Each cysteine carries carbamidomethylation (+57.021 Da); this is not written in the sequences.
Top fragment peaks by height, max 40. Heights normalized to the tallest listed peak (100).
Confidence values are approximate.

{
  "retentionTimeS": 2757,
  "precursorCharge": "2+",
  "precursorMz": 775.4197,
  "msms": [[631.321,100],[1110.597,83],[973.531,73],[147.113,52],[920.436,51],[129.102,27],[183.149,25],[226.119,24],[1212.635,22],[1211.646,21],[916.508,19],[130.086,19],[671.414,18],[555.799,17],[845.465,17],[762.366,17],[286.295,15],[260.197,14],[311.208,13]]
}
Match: AGPITHGASSPNSLLK (0.99)
PTMs: none
Elemental formula: C67H112N20O22
Calculated monoisotopic mass: 1548.8260 Da
Precursor mass error: -0.7 ppm
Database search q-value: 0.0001
Protein match: Ubiquitin carboxyl-terminal hydrolase (LOC101249374, A0A3Q7HQP8)
Neutral mass: 1548.825 Da
Order not shown by the fragments: A1-P3, P11-L14
Marked peaks: 129.102 is y1-H2O | 130.086 is y1-NH3 | 147.113 is y1 | 226.119 is b3 | 260.197 is y2 | 555.799 is y11++ | 671.414 is y6 | 845.465 is y8 | 916.508 is y9 | 973.531 is y10 | 1110.597 is y11 | 1211.646 is y12

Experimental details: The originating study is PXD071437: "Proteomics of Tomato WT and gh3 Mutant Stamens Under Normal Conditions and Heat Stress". Derived from Solanum lycopersicum. Digestion enzyme: trypsin. What were the spectra measured on? Q Exactive.